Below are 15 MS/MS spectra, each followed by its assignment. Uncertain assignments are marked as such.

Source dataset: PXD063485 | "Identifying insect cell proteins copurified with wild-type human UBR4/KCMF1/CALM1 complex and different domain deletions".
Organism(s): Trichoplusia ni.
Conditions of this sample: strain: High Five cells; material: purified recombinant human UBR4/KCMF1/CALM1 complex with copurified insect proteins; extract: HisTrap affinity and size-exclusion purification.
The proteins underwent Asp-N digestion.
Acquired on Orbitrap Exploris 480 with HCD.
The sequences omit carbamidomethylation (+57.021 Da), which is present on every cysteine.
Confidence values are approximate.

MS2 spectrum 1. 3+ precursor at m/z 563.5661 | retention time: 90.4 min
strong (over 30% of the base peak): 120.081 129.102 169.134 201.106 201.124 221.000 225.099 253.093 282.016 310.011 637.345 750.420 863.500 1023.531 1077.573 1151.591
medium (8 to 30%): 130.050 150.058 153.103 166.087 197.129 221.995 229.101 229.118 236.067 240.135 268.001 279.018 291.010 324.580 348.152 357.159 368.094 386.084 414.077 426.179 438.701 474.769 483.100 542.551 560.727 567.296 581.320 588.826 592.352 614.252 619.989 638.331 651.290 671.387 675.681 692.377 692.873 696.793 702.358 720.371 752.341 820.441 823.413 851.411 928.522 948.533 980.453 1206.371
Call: unassigned
Neutral mass: 1687.676 Da

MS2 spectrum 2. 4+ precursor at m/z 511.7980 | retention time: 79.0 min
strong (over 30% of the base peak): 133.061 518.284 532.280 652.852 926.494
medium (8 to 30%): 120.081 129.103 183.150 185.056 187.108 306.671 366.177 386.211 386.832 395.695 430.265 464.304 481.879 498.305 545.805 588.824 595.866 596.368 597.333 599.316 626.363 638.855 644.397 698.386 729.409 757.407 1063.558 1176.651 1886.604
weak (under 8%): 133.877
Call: DRLLQMPPIVKIQKHID (0.90)
Calculated monoisotopic mass: 2043.1663 Da
Cleavages seen: 4 of 16
Protein match: 28S ribosomal protein S22, mitochondrial (LOC113491756, A0A7E5V8U9)
Protein positions: 104-120
Neutral mass: 2043.163 Da
Matched peaks:
  366.177 y3-18
  498.305 b4
  595.866 y10(2+)
  626.363 b5
  644.397 y11(2+)
  729.409 a6
  757.407 b6

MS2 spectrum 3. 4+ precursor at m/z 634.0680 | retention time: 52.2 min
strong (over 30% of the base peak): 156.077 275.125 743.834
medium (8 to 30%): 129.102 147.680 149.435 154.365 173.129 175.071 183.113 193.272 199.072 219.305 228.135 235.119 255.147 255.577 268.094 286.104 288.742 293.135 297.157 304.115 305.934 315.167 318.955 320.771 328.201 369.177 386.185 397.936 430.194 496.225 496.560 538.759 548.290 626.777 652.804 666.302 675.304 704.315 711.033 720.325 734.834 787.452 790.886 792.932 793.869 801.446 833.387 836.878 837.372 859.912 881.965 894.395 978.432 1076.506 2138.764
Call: DSTVGPDVITKDKTPESTSKAEVE (0.60)
Neutral mass: 2532.243 Da
Matched peaks:
  175.071 a2
  286.104 b3-18
  304.115 b3
  538.759 y10(2+)
  548.290 b11-18(2+)
  711.033 y20(3+)
  833.387 y8-17
  881.965 y16(2+)
  1076.506 y10

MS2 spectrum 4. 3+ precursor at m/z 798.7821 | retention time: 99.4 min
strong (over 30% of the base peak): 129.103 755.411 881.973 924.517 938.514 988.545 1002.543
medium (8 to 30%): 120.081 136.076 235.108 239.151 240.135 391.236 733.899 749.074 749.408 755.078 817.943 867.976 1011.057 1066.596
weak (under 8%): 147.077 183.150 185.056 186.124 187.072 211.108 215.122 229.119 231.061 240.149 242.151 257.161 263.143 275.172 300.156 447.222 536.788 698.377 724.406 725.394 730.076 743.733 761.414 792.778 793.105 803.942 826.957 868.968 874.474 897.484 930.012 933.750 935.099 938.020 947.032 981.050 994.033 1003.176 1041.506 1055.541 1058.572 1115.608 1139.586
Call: [Acetyl]-SVAFAARGNRPPLSPAQIQKML (0.90)
Calculated monoisotopic mass: 2393.3002 Da
Cleavages seen: 10 of 21
Protein match: Proline-rich protein 2-like (LOC113493291, A0A7E5VFD5)
Protein positions: 2-23
Neutral mass: 2393.324 Da
Matched peaks:
  120.081 imm(F)
  211.108 b2-18
  229.119 b2
  263.143 y2
  300.156 b3
  391.236 y3
  447.222 b4
  536.788 b10(2+)
  733.899 b14(2+)
  792.778 parent-18(3+)
  793.105 parent-17(3+)
  817.943 b16(2+)
  881.973 b17(2+)
  938.514 b18(2+)
  994.033 b19-17(2+)
  1002.543 b19(2+)
  1055.541 b10-17
  1066.596 b20(2+)

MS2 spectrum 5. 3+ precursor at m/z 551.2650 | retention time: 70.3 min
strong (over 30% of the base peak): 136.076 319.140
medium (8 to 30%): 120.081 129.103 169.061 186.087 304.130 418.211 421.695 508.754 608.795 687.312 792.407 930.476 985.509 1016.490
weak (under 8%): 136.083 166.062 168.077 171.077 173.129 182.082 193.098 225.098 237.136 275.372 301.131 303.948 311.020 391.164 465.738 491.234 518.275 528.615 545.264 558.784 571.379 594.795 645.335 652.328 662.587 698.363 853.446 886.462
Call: unknown
Neutral mass: 1650.773 Da

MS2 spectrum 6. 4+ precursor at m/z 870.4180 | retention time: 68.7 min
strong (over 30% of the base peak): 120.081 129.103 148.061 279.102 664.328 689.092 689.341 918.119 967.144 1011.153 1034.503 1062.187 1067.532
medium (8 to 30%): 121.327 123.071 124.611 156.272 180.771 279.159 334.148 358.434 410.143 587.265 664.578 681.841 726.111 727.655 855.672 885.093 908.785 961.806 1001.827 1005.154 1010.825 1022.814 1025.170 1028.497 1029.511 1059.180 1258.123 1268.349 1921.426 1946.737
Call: not identified
Neutral mass: 3477.643 Da

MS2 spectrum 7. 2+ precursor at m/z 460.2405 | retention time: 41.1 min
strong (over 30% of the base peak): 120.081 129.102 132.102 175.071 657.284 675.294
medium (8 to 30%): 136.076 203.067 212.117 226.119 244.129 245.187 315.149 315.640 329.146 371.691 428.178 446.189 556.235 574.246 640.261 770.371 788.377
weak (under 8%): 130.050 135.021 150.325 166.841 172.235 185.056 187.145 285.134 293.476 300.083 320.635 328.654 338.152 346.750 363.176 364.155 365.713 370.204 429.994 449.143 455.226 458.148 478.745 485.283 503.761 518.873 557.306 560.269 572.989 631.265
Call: DSDKQTIL (0.85)
Calculated monoisotopic mass: 918.4658 Da
Cleavages seen: 5 of 7
Neutral mass: 918.466 Da
Matched peaks:
  132.102 y1
  175.071 a2
  185.056 b2-18
  203.067 b2
  244.129 internal DK
  245.187 y2
  300.083 b3-18
  329.146 b6-18(2+)
  338.152 b6(2+)
  428.178 b4-18
  446.189 b4
  556.235 b5-18
  574.246 b5
  657.284 b6-18
  675.294 b6
  770.371 b7-18
  788.377 b7

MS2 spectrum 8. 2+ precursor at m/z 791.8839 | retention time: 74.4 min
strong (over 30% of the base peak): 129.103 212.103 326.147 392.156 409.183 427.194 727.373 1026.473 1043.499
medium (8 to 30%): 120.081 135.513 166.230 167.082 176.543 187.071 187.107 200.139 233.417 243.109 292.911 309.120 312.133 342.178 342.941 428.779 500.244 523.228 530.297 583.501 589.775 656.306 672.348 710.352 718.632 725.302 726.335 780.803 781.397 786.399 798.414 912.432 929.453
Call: not identified
Neutral mass: 1581.753 Da

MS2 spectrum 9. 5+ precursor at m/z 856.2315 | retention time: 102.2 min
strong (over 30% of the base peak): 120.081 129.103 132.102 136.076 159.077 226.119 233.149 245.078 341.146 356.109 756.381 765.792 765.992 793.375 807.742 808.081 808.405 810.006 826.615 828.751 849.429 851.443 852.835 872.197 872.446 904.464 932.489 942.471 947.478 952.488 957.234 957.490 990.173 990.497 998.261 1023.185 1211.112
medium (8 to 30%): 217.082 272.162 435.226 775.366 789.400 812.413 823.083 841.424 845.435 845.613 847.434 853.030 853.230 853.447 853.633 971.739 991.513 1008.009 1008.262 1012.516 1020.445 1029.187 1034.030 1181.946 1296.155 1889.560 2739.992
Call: [Acetyl]-SSFQERQKSLFNQLKVAEEEIGYSKTNKATPQDYGTI (0.90)
Calculated monoisotopic mass: 4276.1288 Da
Cleavages seen: 9 of 36
Protein match: U5 small nuclear ribonucleoprotein TSSC4 (LOC113501256, A0A7E5WBR2)
Protein positions: 2-38
Neutral mass: 4276.121 Da
Matched peaks:
  120.081 imm(F)
  132.102 y1
  136.076 imm(Y)
  217.082 b2
  233.149 y2
  272.162 y3-18
  341.146 internal PQD
  435.226 y4-18
  775.366 y7-18
  793.375 y7
  807.742 b20(3+)
  808.081 b20(3+) 13C
  845.435 b21(3+)
  852.835 parent-17(5+)
  853.030 parent-17(5+) 13C
  853.230 parent-17(5+) 13C2
  932.489 b15(2+)
  990.497 b25(3+)
  1211.112 b20(2+)
  1296.155 b22(2+)

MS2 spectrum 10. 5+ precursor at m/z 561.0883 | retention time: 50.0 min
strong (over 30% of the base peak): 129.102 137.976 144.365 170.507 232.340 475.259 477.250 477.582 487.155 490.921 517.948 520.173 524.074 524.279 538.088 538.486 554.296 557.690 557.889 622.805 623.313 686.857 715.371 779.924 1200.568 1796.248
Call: no reliable match
Neutral mass: 2800.405 Da

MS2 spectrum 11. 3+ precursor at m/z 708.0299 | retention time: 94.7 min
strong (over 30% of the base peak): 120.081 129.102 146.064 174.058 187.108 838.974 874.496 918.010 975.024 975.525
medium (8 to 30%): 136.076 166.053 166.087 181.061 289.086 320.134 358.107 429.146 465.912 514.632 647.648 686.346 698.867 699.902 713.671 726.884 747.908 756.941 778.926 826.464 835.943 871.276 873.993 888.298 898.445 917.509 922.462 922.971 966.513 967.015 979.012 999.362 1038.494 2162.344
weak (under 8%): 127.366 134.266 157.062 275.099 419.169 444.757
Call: [Acetyl]-MDSAYNNPIRQRINKIF (0.90)
Calculated monoisotopic mass: 2121.0789 Da
Cleavages seen: 6 of 16
Protein match: Conserved oligomeric Golgi complex subunit 6 (LOC113493469, A0A7E5VG51)
Protein positions: 1-17
Neutral mass: 2121.068 Da
Matched peaks:
  120.081 imm(F)
  136.076 imm(Y)
  146.064 a1
  166.087 y1
  174.058 b1
  289.086 b2
  358.107 b3-18
  429.146 b4-18
  756.941 y12(2+)
  873.993 y14(2+)
  917.509 y15(2+)
  922.462 b15(2+)
  966.513 y16-17(2+)
  967.015 y16-17(2+) 13C
  975.024 y16(2+)
  979.012 b16(2+)

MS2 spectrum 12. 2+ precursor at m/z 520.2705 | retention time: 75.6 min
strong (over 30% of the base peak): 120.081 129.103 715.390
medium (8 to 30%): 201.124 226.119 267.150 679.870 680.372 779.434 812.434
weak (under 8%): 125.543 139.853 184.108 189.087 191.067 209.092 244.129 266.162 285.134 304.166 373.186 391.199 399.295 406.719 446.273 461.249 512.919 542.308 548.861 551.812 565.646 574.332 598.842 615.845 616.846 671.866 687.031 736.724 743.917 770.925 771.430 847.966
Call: unidentified
Neutral mass: 1038.526 Da

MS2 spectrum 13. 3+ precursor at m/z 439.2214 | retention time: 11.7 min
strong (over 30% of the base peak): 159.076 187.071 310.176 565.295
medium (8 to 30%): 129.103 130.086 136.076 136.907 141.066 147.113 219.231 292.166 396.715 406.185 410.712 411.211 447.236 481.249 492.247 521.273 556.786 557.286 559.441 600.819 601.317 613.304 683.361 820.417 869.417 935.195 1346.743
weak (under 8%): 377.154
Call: DAARAQQQHYK (0.99)
Calculated monoisotopic mass: 1314.6429 Da
Cleavages seen: 6 of 10
Protein match: non-specific serine/threonine protein kinase (LOC113503141, A0A7E5WKW3)
Protein positions: 590-600
Neutral mass: 1314.642 Da
Matched peaks:
  129.103 y1-18
  130.086 y1-17
  136.076 imm(Y)
  147.113 y1
  159.076 a2
  187.071 b2
  292.166 y2-18
  310.176 y2
  447.236 y3
  521.273 y8-17(2+)
  556.786 y9-17(2+)
  557.286 y4-18
  565.295 y9(2+)
  600.819 y10(2+)
  601.317 y10(2+) 13C
  613.304 b6
  869.417 b8

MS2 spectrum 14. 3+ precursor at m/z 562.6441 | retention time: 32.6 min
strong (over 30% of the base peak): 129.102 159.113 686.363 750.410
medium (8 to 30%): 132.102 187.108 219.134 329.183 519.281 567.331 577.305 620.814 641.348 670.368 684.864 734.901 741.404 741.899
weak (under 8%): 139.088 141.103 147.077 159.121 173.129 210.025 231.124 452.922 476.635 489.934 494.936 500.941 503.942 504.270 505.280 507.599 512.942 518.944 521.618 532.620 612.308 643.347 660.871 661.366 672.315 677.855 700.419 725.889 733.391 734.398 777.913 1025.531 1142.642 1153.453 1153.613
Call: unassigned
Neutral mass: 1684.910 Da

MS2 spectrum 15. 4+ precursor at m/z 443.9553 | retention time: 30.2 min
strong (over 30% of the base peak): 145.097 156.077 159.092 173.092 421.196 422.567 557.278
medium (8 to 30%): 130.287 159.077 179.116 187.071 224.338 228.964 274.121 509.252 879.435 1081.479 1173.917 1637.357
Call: unknown
Neutral mass: 1771.792 Da